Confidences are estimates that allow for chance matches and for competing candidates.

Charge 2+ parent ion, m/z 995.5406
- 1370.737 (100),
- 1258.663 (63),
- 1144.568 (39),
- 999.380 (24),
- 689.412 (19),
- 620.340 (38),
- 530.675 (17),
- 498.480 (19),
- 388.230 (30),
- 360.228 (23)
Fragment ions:
ion	m/z
y3	360.23
y5	620.34
b9	1144.57
b11	1370.74
Sequences that fit:
  (fo)-LFVLDYHDLLLPYVNK 35%
  something else 65%
Neutral mass: 1989.067 Da

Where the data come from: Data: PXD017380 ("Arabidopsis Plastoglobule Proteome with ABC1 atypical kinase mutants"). The sample was prepared from Arabidopsis thaliana. The study asks how loss of ABC1 atypical kinases changes the protein composition of chloroplast plastoglobules and thylakoids in Arabidopsis. Wild type and null mutants abc1k1, abc1k3 and abc1k6 were grown on soil, and plastoglobule and thylakoid proteins were separated on two gels (biological replicates). Each lane was cut into gel slices and analysed by label-free LC-MS/MS. Sample conditions: strain: Col-0; time: 2.5 weeks growth; medium: soil, 16 hour photoperiod. The digesting enzyme was trypsin. The experiment used Q Exactive as its mass spectrometer.